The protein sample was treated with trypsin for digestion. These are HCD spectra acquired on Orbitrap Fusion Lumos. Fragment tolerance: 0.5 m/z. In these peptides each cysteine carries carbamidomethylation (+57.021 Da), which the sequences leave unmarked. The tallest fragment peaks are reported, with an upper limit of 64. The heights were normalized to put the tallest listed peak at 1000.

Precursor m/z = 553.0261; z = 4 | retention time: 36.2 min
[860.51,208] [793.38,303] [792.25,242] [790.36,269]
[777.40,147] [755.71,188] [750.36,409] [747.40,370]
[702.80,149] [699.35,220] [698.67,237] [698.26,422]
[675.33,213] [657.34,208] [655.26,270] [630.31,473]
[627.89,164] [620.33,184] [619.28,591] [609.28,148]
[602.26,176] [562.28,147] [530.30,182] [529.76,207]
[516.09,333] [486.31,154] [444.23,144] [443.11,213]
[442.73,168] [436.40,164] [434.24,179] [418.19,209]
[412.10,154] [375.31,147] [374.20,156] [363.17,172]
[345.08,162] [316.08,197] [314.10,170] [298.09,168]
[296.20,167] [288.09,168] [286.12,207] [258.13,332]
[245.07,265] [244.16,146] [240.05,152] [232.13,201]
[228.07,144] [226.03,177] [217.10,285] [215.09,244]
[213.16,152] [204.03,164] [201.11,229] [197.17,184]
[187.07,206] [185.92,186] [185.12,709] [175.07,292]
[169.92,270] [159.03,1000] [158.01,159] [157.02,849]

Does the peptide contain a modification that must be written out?
No, none to report.

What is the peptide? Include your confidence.
LAVWCALSSYSSHKGQASTR
Probability correct: 99%
Competing matches: none

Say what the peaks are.
175.07 (y(1)); 363.17 (y(3)); 434.24 (y(4)); 562.28 (y(5)); 619.28 (y(6)); 747.40 (y(7)); 374.20 (y(7)^2+); 529.76 (y(10)^2+); 698.26 (y(13)^2+); 790.36 (y(15)^2+); 185.12 (b(2)); 630.31 (b(5)); 258.13 (y(2)-18); 157.02 (y(1)-18 or a(2)); 159.03 (Imm-W); 620.33 (y(6) M+1)

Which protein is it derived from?
Mediator of RNA polymerase II transcription subunit 24 (MED24, O75448), residues 812 to 831.

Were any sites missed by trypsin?
1 missed: after K14.

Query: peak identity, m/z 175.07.
Ion: y(1). m/z: 175.07. Corresponds to the last residue (R), charge 1+.